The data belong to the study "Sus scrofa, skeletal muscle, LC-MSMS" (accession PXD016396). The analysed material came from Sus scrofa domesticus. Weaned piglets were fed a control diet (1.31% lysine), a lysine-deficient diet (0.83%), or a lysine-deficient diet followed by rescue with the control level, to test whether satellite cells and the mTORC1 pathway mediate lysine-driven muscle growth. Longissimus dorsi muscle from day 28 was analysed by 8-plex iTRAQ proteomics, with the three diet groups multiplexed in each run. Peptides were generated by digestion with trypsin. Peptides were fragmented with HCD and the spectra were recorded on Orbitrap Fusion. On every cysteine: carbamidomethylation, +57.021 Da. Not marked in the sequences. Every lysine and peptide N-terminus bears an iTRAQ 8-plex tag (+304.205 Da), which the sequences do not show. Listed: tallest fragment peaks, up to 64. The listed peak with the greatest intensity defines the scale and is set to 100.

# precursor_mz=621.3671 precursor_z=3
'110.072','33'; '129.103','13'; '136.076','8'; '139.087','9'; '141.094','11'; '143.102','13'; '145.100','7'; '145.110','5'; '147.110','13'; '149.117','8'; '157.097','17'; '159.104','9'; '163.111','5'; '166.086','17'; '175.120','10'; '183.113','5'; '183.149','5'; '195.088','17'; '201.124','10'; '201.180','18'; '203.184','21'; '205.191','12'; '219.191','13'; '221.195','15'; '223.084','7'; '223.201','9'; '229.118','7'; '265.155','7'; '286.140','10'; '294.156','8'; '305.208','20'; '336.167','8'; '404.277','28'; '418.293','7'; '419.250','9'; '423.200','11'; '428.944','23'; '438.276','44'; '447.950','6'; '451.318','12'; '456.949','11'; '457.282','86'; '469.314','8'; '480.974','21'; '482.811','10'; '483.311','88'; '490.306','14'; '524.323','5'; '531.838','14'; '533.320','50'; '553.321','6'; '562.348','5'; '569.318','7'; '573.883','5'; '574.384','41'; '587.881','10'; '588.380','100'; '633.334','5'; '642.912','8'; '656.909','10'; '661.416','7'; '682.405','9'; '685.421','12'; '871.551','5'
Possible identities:
- VEKPLHGVEVF: 0.99
Modifications: only the fixed ones
Molecular formula: C73[13C]14H140N20[15N]2O22
Backbone bonds with an ion: 9 of 10
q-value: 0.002
Observed mass: 1861.079 Da
Peptide ends: one end was not made by the enzyme
Peak identities:
  110.072 immonium H
  166.086 y1
  265.155 y2
  286.140 int(GVE)
  294.156 int(HGV)
  404.277 b1
  483.311 b3²⁺
  531.838 b4²⁺
  533.320 b2
  588.380 b5²⁺
  633.334 int(PLHGVE)
  656.909 b6²⁺
  685.421 b7²⁺